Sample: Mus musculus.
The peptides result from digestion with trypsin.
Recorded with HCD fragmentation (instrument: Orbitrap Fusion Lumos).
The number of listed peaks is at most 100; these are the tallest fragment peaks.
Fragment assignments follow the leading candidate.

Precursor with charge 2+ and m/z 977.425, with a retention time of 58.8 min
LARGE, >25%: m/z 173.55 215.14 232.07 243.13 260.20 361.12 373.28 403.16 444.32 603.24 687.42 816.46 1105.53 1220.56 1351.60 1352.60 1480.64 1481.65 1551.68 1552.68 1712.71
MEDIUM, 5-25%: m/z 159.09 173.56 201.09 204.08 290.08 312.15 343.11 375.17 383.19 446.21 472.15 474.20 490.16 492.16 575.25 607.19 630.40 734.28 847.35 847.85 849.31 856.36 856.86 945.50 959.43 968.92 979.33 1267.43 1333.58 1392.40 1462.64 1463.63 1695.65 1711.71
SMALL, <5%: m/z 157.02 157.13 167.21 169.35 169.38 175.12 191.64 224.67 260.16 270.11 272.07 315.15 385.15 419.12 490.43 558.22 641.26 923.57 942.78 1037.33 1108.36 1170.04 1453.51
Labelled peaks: {"imm W": 159.09, "int AE": 201.09, "int C[Carbamidomethyl]A-CO": 204.08, "a2": 215.14, "int C[Carbamidomethyl]A": 232.07, "b2": 243.13, "y2": 260.20, "int EC[Carbamidomethyl]-H2O": 272.07, "int EC[Carbamidomethyl]": 290.08, "int GWA": 315.15, "int EC[Carbamidomethyl]A-H2O": 343.11, "int EC[Carbamidomethyl]A": 361.12, "y3": 373.28, "a3": 375.17, "b3-H2O": 385.15, "b3": 403.16, "int C[Carbamidomethyl]EE": 419.12, "y4": 444.32, "a4": 446.21, "b4": 474.20, "int EC[Carbamidomethyl]AE": 490.16, "int C[Carbamidomethyl]AEM": 492.16, "a5": 575.25, "b5": 603.24, "y5": 630.40, "y6": 687.42, "b6": 734.28, "y7": 816.46, "y14-H2O++": 847.35, "y14-H2O++ isotope": 847.85, "b7": 849.31, "y14++": 856.36, "y8": 945.50, "precursor-NH3++": 968.92, "y9": 1105.53, "y10": 1220.56, "b10": 1267.43, "y11-H2O": 1333.58, "y11": 1351.60, "y11 isotope": 1352.60, "y12-H2O": 1462.64, "y12-H2O isotope": 1463.63, "y12": 1480.64, "y12 isotope": 1481.65, "y13": 1551.68, "y13 isotope": 1552.68, "y14": 1711.71, "y14 isotope": 1712.71}
Assignment: LEC[Carbamidomethyl]AEMDC[Carbamidomethyl]EEGWALLK [0.99]
Modified residues: carbamidomethylation on C3 and carbamidomethylation on C8 | Molecular formula: C82H128N20O29S3 | Calculated mass: 1952.8318 Da | Bonds covered: 13 of 15 | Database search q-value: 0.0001 | Neutral mass: 1952.835 Da | Order not shown by the fragments: L1-E2, L15-K16